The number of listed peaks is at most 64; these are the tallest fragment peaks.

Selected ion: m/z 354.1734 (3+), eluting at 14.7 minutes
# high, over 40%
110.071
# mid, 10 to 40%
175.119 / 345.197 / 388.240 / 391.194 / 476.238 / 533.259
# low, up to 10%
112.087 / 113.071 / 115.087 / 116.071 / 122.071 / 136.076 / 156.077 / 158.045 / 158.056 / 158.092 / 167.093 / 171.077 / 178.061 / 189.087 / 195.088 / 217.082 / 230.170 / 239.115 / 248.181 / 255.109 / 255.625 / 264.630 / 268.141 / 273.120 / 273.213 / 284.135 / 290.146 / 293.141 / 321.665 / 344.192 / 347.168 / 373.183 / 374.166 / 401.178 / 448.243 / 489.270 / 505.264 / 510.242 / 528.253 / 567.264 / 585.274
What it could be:
1) (tmt)-DMGHTDR, confident
Modifications: a TMT 6/10/11-plex tag on the N-terminus
Monoisotopic mass: 1059.4970 Da
Bonds covered: 6 of 6
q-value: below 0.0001
Precursor neutral mass: 1059.498 Da
Residues whose order the peaks leave open: none
Marked peaks: [(175.119, "y1"), (290.146, "y2"), (391.194, "y3"), (528.253, "y4"), (264.630, "y4^2"), (585.274, "y5"), (293.141, "y5^2"), (345.197, "b1"), (476.238, "b2"), (533.259, "b3"), (158.092, "y1-17"), (273.120, "y2-17"), (373.183, "y3-18"), (374.166, "y3-17"), (510.242, "y4-18"), (255.625, "y4-18^2"), (567.264, "y5-18"), (284.135, "y5-18^2"), (448.243, "a2"), (505.264, "a3"), (167.093, "internal-GH-28"), (189.087, "internal-TD-28"), (195.088, "internal-GH"), (217.082, "internal-TD"), (239.115, "internal-HT"), (110.071, "H immonium"), (112.087, "R-17 immonium"), (230.170, "intact tag")]

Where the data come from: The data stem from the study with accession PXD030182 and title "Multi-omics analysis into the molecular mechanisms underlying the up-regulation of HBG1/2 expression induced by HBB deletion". The sample material stems from Homo sapiens. Digestion protease: trypsin. The fragmentation method was HCD, and the measurements were made on LTQ Orbitrap.